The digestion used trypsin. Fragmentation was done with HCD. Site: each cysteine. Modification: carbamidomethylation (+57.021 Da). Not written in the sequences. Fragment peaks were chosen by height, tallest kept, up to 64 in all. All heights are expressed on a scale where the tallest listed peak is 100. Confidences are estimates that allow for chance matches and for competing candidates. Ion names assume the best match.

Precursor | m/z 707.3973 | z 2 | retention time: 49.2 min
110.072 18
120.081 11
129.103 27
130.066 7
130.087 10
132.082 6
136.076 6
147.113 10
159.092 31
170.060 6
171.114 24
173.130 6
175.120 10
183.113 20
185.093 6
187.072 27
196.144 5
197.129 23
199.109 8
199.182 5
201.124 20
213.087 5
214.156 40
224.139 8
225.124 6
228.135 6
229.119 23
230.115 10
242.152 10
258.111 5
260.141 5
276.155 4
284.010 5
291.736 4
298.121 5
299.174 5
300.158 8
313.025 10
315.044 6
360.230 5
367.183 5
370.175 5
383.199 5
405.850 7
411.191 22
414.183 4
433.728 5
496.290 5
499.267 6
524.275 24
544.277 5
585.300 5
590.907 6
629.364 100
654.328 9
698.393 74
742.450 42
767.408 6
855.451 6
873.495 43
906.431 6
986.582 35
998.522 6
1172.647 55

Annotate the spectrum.
y1 147.113
y6 629.364
y7 742.450
y8 873.495
y9 986.582
y11 1172.647
b2 242.152
b3 299.174
y1-H2O 129.103
y1-NH3 130.087
b2-H2O 224.139
b2-NH3 225.124
b4-NH3 411.191
b5-NH3 524.275
b6-H2O 654.328
b7-H2O 767.408
a2 214.156
parent-H2O²⁺ 698.393
internal LG 171.114
internal PS 185.093
internal GE 187.072
internal LGE 300.158
internal PSQG 370.175

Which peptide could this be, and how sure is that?
QLGELMLPSQGLK
Conf.: 0.99

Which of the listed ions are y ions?
y1, y6, y7, y8, y9 and y11.

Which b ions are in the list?
b2 and b3.

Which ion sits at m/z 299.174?
The peak at m/z 299.174 belongs to b3, i.e. the first 3 residues (QLG), charge 1+.

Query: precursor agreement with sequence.
Computed m/z 707.3921, giving +7.3 ppm error.